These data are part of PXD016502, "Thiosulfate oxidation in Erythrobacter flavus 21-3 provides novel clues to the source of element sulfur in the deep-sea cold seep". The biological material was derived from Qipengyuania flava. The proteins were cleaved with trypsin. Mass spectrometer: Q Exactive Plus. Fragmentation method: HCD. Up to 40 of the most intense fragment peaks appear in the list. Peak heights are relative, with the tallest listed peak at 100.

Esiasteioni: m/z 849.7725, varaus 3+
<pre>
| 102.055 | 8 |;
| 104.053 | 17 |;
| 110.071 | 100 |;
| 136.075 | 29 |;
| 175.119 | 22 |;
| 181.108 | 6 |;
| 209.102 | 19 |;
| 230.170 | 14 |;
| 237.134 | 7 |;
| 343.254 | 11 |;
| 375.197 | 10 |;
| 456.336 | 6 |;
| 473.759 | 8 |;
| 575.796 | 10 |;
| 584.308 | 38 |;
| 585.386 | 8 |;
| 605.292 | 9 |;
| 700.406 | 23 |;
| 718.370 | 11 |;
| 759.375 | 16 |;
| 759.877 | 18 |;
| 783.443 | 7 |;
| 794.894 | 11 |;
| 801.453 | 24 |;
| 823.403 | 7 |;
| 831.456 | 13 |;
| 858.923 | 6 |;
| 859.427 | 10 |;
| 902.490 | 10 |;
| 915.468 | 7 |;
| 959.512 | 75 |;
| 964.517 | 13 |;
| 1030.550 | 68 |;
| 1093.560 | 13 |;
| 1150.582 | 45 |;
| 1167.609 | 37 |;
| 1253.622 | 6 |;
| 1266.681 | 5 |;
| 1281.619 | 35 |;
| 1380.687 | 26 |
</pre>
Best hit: [+229.1629]-LLEDTYEGMVHAGALLTEAER
Reliability: confident, 99%
Lower-ranked matches: none found
Modified residues: a TMT 6/10/11-plex tag on the N-terminus
Calculated monoisotopic mass: 2546.2889 Da
Residues the ladder does not order: E3-D4, T17-E18, A19-E20
Peak assignments:
m/z 110.071: immonium H
m/z 959.512: y9
m/z 1030.550: y10
m/z 1150.582: b8
m/z 584.308: y11^2
m/z 1167.609: y11
m/z 1281.619: b9
m/z 136.075: immonium Y
m/z 1380.687: b10
m/z 801.453: b5
m/z 700.406: b4
m/z 175.119: y1
m/z 209.102: int HA
m/z 759.877: b11^2+i
m/z 104.053: immonium M
m/z 759.375: b11^2
m/z 230.170: tag ion
m/z 964.517: b6
m/z 831.456: y7
m/z 1093.560: b7
m/z 343.254: b1
m/z 718.370: y6
m/z 794.894: b12^2
m/z 575.796: y11-17^2
m/z 859.427: b14^2+i
m/z 375.197: y3
m/z 902.490: y8
m/z 605.292: y5
m/z 102.055: immonium E
m/z 915.468: b15^2
m/z 783.443: b5-18
m/z 823.403: b13^2
m/z 237.134: int VH
m/z 858.923: b14^2
m/z 456.336: b2
m/z 1253.622: a9
m/z 181.108: int HA-28
m/z 1266.681: y12